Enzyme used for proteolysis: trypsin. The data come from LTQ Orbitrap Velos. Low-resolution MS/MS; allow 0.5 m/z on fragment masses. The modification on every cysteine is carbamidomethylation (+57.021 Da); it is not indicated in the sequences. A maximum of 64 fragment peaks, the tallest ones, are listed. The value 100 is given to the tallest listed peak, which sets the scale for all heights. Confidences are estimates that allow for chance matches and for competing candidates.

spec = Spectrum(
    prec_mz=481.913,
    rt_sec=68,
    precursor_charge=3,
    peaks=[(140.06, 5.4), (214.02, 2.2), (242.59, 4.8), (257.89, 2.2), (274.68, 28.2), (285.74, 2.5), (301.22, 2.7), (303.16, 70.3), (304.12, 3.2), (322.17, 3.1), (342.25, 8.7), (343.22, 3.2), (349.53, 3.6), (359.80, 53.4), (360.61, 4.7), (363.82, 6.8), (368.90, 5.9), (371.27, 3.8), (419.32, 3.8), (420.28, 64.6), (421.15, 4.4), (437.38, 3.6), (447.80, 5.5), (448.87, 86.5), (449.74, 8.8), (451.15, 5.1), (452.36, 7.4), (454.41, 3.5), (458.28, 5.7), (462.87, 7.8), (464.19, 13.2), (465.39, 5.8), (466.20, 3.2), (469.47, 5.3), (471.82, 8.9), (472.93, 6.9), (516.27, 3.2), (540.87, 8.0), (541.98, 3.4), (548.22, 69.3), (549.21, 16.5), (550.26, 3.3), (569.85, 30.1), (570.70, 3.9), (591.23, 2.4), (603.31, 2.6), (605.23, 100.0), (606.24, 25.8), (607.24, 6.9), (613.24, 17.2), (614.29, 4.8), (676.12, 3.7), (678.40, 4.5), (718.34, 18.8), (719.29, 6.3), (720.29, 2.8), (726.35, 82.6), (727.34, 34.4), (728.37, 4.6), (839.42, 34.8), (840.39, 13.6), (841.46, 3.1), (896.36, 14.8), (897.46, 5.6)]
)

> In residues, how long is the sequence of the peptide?
A total of 13 residues.

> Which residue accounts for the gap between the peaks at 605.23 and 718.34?
The two peaks differ by 113.11; this matches leucine or isoleucine (L/I), residue mass 113.08.

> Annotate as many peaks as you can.
322.17 = y2, 451.15 = y3, 548.22 = y4, 274.68 = y4++, 605.23 = y5, 303.16 = y5++, 718.34 = y6, 359.80 = y6++, 516.27 = b5, 613.24 = b6, 726.35 = b7, 839.42 = b8, 420.28 = b8++, 896.36 = b9, 448.87 = b9++, 549.21 = y4 isotope, 606.24 = y5 isotope, 614.29 = b6 isotope, 719.29 = y6 isotope, 727.34 = b7 isotope, 840.39 = b8 isotope, 897.46 = b9 isotope

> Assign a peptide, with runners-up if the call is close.
FPGVDPLLGPEM[Oxidation]R, 99%